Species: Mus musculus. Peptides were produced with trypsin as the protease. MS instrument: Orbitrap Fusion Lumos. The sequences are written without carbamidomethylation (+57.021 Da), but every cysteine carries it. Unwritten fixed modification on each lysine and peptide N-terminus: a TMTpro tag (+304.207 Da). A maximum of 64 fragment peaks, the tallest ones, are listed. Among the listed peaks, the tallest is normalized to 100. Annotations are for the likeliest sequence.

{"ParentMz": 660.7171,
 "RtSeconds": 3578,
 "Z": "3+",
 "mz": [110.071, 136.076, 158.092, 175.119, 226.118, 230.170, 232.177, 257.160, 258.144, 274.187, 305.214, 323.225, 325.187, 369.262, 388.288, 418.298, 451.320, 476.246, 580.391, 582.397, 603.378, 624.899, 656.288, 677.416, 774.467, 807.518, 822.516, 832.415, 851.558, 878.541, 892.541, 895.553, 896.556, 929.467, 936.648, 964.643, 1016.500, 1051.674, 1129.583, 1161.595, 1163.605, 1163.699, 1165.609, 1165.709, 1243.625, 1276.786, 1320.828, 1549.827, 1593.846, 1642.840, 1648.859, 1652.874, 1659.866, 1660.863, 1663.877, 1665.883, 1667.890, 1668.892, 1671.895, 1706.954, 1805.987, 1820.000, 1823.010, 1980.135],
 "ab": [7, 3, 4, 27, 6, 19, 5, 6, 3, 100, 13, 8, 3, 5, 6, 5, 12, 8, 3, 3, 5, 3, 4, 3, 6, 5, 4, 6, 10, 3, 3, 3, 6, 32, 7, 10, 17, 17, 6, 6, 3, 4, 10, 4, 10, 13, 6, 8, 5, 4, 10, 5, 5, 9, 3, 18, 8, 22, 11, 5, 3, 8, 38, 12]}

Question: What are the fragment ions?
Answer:
175.119  y1
274.187  y2
476.246  y4
832.415  y8
929.467  y9
1016.500  y10
1129.583  y11
1243.625  y12
369.262  b1^2+
851.558  b2
964.643  b3
1051.674  b4
603.378  b6^2+
1276.786  b7
1706.954  b11
158.092  y1-17
257.160  y2-17
936.648  a3
1980.135  p
226.118  int PGA
325.187  int PGAV
305.214  tag ion

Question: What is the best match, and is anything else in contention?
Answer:
1) KNLSPGAVESDVR (very strong)

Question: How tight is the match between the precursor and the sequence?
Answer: Theory gives m/z 660.7172; the error is then -0.1 ppm.

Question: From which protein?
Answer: Coatomer subunit alpha (Copa, Q8CIE6), residues 170 to 182.

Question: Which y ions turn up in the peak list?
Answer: y1, y2, y4, y8, y9, y10, y11 and y12.

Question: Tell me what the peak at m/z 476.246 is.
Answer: The identity of the m/z 476.246 peak is y4: the last 4 residues (SDVR), charge 1+.